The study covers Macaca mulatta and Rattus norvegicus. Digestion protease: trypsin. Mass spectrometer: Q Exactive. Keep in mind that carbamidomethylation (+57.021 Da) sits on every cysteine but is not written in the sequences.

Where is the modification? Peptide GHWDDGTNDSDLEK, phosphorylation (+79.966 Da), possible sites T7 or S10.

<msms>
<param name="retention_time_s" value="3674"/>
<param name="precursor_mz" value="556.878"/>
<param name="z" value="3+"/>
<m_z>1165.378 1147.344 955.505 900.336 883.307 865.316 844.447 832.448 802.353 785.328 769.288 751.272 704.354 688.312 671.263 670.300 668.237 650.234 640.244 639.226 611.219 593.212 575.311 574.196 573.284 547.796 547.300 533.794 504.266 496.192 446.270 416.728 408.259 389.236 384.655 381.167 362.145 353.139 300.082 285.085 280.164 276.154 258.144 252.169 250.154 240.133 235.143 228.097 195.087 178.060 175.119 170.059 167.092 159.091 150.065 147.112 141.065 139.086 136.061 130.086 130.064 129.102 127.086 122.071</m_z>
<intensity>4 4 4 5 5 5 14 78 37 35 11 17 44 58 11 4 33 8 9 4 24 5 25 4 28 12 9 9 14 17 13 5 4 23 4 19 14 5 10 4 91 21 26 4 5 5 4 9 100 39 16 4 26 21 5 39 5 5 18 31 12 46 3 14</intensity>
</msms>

The modification lies on S10, hence GHWDDGTNDS[Phospho]DLEK. Compatible with y5 at 671.263, b7 at 769.288 and y7 at 900.336: S10. Not compatible: T7.

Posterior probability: 0.99
Peak identities: 129.102 is y1-18, 130.086 is y1-17, 147.112 is y1, 159.091 is immonium W, 167.092 is a2, 195.087 is b2, 258.144 is y2-18, 276.154 is y2, 381.167 is b3, 389.236 is y3, 496.192 is b4, 504.266 is y4, 573.284 is y5-98, 593.212 is b5-18, 611.219 is b5, 640.244 is a6, 650.234 is b6-18, 668.237 is b6, 671.263 is y5, 688.312 is y6-98, 751.272 is b7-18, 769.288 is b7, 802.353 is y7-98, 865.316 is b8-18, 883.307 is y7-17, 900.336 is y7, 1147.344 is b10-18